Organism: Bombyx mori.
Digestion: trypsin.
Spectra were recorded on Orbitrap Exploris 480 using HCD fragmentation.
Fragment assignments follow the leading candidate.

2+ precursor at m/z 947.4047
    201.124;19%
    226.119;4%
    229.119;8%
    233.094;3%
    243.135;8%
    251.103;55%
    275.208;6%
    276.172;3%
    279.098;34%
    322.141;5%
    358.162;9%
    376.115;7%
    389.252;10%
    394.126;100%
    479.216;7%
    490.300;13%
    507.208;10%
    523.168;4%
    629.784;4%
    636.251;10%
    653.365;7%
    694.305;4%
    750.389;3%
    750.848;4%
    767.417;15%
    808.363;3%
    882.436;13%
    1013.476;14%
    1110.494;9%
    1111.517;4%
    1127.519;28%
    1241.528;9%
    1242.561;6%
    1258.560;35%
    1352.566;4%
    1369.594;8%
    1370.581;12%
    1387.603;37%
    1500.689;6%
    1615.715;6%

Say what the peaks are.
201.124 internal DI-CO
229.119 internal DI
243.135 internal IE
251.103 a2
275.208 y2
279.098 b2
358.162 internal DIE
376.115 b3-H2O
389.252 y3
394.126 b3
479.216 a4
490.300 y4
507.208 b4
629.784 y10 2+
636.251 b5
653.365 y5
694.305 y11 2+
750.848 y12 2+
808.363 y13 2+
882.436 y7
1013.476 y8
1110.494 y9-NH3
1127.519 y9
1241.528 y10-NH3
1258.560 y10
1369.594 y11-H2O
1370.581 y11-NH3
1387.603 y11
1500.689 y12
1615.715 y13

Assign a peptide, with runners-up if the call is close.
1. DYDIEMNMDNYTNKK	secure, 99%